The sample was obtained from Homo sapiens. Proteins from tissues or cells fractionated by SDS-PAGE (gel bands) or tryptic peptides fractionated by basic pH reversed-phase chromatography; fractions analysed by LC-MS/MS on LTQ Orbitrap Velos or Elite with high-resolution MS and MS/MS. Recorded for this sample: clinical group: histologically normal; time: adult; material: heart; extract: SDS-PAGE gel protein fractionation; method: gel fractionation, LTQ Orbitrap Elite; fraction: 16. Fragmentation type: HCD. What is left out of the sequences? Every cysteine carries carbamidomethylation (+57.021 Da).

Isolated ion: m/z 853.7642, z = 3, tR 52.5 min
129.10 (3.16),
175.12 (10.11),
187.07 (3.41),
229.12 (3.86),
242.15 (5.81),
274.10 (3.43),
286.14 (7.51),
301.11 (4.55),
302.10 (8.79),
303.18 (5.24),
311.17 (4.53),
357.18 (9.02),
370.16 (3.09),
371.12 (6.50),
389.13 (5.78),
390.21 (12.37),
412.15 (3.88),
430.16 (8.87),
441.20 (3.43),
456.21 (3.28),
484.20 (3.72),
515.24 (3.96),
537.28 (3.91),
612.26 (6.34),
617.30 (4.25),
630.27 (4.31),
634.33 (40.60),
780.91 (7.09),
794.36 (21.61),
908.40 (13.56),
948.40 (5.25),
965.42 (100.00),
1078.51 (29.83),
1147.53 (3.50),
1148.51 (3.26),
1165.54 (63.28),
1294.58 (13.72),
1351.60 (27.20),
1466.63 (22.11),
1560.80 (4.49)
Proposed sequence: IKKYLRAGYDGESIGNCPFSQR
Probability: 99%
Modified residues: only the fixed ones
Calculated monoisotopic mass: 2558.2700 Da
Precursor error: +0.3 ppm
Share of listed intensity explained: 80%
Protein: Chloride intracellular channel protein 6 (CLIC6, Q96NY7)
Residues: 471-492
Protein's organism: Homo sapiens
Measured neutral mass: 2558.271 Da
Residues the ladder does not order: I1-Y9
Labelled peaks: 175.12 [y1], 187.07 [internal GE], 274.10 [internal GES], 302.10 [internal DGE], 303.18 [y2], 389.13 [internal DGES], 390.21 [y3], 537.28 [y4], 617.30 [y5-NH3], 634.33 [y5], 794.36 [y6], 908.40 [y7], 948.40 [y8-NH3], 965.42 [y8], 1078.51 [y9], 1147.53 [y10-H2O], 1148.51 [y10-NH3], 1165.54 [y10], 1294.58 [y11], 1351.60 [y12], 1466.63 [y13]